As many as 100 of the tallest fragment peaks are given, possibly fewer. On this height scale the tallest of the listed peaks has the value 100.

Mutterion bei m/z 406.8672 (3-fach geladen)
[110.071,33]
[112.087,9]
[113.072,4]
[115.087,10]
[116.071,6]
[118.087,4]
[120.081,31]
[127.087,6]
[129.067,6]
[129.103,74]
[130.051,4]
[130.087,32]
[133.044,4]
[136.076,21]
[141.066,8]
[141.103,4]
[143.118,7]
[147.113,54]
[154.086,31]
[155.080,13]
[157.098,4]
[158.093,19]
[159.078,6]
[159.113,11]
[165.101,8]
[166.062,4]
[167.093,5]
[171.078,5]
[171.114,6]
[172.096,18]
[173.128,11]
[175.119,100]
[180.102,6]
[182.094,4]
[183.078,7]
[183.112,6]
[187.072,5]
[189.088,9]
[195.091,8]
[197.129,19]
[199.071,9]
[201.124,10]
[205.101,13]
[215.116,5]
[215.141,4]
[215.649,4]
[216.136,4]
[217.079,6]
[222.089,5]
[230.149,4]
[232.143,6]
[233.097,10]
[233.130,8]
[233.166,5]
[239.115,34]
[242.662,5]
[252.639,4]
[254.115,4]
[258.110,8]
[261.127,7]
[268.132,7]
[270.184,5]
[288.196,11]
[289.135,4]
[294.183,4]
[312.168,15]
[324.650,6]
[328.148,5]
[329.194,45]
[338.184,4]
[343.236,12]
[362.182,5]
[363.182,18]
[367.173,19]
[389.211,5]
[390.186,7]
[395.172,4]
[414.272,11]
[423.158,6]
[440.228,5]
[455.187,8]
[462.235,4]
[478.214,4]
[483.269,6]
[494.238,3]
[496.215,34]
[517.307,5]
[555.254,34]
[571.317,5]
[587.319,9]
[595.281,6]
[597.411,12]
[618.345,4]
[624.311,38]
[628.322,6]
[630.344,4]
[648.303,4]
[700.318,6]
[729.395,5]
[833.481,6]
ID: THQEVPSE(-h2o)PGR [65%] / THQEVPS(-h2o)EPGR [25%]
Localization is not certain.
From protein: Integrin beta-4 (ITGB4, P16144)
Position in protein: 1215-1225
Protein's organism: Homo sapiens
Matched peaks (first sequence):
110.071: imm H
112.087: imm R-NH3
158.093: y1-NH3+
165.101: y3++
175.119: y1+
215.116: y2-NH3+
232.143: y2+
239.115: b2+
289.135: b5-H2O++
312.168: y3-NH3+
329.194: y3+
367.173: b3+
390.186: b7++
440.228: y4+
478.214: b4-H2O+
494.238: b9++
496.215: b4+
595.281: b5+
624.311: y6+

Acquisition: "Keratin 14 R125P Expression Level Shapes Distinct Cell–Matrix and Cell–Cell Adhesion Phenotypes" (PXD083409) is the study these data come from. The sample was prepared from Homo sapiens. Recorded for this sample: material: integrin adhesion complexes from keratinocytes; time: 72 h culture; extract: DTBP-crosslinked integrin adhesion complex isolation, in-gel trypsin digestion. Proteolysis was carried out with trypsin. Instrument of acquisition: Q Exactive HF.